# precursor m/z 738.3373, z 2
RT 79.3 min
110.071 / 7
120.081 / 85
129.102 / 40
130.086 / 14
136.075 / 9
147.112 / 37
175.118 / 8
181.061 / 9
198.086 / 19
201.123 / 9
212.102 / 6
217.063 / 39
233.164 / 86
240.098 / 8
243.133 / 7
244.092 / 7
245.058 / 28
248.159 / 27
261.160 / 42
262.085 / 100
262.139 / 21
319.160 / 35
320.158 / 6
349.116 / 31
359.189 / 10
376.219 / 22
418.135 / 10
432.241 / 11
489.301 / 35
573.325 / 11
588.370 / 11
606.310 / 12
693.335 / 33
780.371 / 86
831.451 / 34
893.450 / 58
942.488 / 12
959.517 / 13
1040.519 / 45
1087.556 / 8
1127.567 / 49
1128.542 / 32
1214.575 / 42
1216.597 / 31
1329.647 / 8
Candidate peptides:
#1 M(+15.99)NSSFLSSSSIGDK - 99%
Modifications: oxidation on M1
Chemical formula: C60H98N16O25S
Mass error: -0.6 ppm
Explained intensity: 71%
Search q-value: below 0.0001
Species: Saccharomyces cerevisiae
Measured neutral mass: 1474.660 Da
Order not fixed by the main ion series: M1-N2
Identified fragments: [(120.08, "immonium F"), (129.10, "y1-H2O"), (130.09, "y1-NH3"), (147.11, "y1"), (198.09, "b2-CH4SO"), (201.12, "internal LS"), (233.16, "internal FL-CO"), (245.06, "b2-NH3"), (261.16, "internal FL"), (262.09, "b2"), (262.14, "y2"), (319.16, "y3"), (349.12, "b3"), (418.14, "b4-H2O"), (432.24, "y4"), (606.31, "y6"), (693.34, "y7"), (780.37, "y8"), (893.45, "y9"), (1040.52, "y10"), (1127.57, "y11"), (1214.58, "y12")]

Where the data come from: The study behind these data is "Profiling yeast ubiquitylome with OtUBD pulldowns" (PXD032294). Origin (species): Saccharomyces cerevisiae. Sample conditions: material: whole cell lysate, affinity pulldown eluate; medium: YPD; time: mid-exponential phase. Digestion: trypsin. Acquired on Q Exactive.